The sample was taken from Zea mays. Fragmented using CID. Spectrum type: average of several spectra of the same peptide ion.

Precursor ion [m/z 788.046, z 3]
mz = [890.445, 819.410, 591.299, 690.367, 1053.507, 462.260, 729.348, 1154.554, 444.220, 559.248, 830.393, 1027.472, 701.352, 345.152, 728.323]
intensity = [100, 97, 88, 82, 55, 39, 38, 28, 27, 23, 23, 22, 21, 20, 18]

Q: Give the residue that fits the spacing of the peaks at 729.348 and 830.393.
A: The spacing comes out at 101.045. That corresponds to threonine (T), residue mass 101.048.

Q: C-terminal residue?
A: Arginine, i.e. R.

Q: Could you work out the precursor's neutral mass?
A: The calculation (m/z − 1.00728) × 3 returns 2361.116 Da.

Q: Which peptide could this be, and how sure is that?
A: AC(+57.02)LVDGLTGASYTYAEVESLSR
P(correct): 99%

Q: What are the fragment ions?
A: 345.152 (b3), 444.220 (b4), 462.260 (y4), 559.248 (b5), 591.299 (y5), 690.367 (y6), 701.352 (a7), 729.348 (b7), 819.410 (y7), 830.393 (b8), 890.445 (y8), 1027.472 (b11-H2O), 1053.507 (y9), 1154.554 (y10)

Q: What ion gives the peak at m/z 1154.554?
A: m/z 1154.554, ion y10, the last 10 residues (TYAEVESLSR), charge 1+.

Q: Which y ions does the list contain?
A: y4, y5, y6, y7, y8, y9 and y10.

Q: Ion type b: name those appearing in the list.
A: b3, b4, b5, b7 and b8.